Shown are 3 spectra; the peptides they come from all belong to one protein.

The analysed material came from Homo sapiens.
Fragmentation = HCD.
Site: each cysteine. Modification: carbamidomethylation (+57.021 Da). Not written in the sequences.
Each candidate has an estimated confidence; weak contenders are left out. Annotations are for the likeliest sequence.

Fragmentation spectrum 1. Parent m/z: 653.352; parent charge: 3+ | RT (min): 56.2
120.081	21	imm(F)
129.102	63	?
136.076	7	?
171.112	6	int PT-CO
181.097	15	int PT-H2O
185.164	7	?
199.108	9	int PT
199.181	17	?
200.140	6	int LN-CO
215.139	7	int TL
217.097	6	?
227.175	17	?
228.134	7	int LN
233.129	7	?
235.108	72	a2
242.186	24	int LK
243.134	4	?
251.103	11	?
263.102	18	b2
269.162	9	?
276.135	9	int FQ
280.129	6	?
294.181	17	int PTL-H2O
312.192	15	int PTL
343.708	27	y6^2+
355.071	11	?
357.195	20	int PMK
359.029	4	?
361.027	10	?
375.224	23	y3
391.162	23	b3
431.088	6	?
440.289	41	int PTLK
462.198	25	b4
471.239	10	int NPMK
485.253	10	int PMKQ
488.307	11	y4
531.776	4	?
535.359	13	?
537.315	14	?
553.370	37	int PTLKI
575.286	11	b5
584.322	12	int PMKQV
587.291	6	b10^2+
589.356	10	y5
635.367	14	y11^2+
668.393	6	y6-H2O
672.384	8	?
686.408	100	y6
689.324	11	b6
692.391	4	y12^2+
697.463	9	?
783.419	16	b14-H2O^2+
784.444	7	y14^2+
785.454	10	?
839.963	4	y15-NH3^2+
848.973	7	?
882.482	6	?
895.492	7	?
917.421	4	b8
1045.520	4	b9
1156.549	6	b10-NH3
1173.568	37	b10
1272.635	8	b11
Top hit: DFQALNPMKQVPTLKID
Probability: 99%

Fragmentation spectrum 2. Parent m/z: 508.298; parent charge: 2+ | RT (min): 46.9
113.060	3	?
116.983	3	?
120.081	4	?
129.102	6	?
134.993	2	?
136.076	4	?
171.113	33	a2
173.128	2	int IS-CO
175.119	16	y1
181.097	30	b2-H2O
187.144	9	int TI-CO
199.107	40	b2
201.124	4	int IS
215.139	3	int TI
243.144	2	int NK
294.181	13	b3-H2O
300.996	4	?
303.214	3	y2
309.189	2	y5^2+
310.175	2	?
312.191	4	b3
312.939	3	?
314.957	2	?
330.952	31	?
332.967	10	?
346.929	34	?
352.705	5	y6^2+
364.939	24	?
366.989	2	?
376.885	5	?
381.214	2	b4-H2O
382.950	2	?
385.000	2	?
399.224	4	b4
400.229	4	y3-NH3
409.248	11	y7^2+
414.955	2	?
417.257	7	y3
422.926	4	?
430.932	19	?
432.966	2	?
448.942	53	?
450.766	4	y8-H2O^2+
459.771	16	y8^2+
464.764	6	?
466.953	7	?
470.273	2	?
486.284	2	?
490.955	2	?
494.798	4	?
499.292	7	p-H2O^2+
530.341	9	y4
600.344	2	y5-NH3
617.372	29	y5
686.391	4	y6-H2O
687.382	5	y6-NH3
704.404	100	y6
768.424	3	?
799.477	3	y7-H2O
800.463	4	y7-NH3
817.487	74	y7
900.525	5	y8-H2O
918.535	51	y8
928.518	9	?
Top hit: PTISSINKR
Probability: 99%

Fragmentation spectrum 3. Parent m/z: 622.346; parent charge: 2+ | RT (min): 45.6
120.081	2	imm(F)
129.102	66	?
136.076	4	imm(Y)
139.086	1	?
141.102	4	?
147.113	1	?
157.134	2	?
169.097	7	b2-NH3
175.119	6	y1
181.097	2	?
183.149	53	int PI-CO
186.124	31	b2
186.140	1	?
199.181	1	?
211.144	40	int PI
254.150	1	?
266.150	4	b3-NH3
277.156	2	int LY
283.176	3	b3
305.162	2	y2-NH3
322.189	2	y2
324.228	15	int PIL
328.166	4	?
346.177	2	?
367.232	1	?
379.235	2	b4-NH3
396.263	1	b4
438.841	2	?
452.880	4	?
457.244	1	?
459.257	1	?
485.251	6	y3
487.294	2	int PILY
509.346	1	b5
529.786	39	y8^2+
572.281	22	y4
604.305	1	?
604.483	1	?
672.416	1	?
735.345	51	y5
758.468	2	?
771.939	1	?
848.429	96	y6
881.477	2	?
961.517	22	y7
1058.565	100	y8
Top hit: GKPILYSYFR
Probability: 99%

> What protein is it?
Maleylacetoacetate isomerase (GSTZ1, O43708).

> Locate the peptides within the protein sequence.
GKPILYSYFR (4-13), DFQALNPMKQVPTLKID (49-65), PTISSINKR (184-192).

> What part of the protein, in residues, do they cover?
Coverage 17% (36/216 residues).